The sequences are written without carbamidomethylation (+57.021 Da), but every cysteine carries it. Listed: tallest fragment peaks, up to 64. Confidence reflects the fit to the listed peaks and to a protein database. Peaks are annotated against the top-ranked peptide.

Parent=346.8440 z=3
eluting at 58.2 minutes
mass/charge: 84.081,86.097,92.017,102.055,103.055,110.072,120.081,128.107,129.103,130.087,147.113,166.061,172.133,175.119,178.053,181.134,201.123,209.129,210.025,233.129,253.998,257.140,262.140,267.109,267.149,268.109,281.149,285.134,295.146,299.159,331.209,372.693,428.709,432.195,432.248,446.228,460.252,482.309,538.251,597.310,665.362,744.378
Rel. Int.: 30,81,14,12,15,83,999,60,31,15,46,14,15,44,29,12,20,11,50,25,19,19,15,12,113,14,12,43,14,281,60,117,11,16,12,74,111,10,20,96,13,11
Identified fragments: {"y(1) +R": 175.12, "y(3) +GV": 331.21, "y(4) +E": 460.25, "y(5) +H": 597.31, "y(5)^2": 299.16, "y(6) +F": 744.38, "y(6)^2": 372.69, "y(7)^2 +F": 446.23, "b(2) +FF": 295.15, "a(2)": 267.15, "internal FH-CO": 257.14, "internal HE": 267.11, "internal FH": 285.13, "E immonium": 102.06, "H immonium": 110.07, "F immonium": 120.08}
Potential peptides:
1. FFFHEGVR (confidence 0.99)
Modifications: none | Chemical formula: C51H67N13O11 | Monoisotopic mass: 1037.5083 Da | Error: +1.8 ppm | Matched intensity: 77% | Bonds covered: 6 of 7 | Source protein: Imb-3 (WBGene00111233, A0A454XY89) | Residues: 713-720 | Observed mass: 1037.510 Da

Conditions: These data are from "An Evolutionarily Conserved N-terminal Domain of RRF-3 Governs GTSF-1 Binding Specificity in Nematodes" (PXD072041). Species in the dataset: Caenorhabditis briggsae and Pristionchus pacificus. The study tests whether the nematode GTSF-1 binds the RNA-dependent RNA polymerase RRF-3, rather than PIWI, across nematode species, and maps the binding domain. Immunoprecipitation with mass spectrometry of GTSF-1 from gravid adult lysates of C. briggsae and P. pacificus was compared with rabbit IgG control pull-downs or gtsf-1 deletion animals, with 4 biological replicates. Sample details: material: whole animals (gravid adults); genotype: wild type; treatment: IgG control (rabbit IgG); time: adult; extract: immunoprecipitation. Digestion: trypsin. Recorded with HCD fragmentation (instrument: Q Exactive Plus).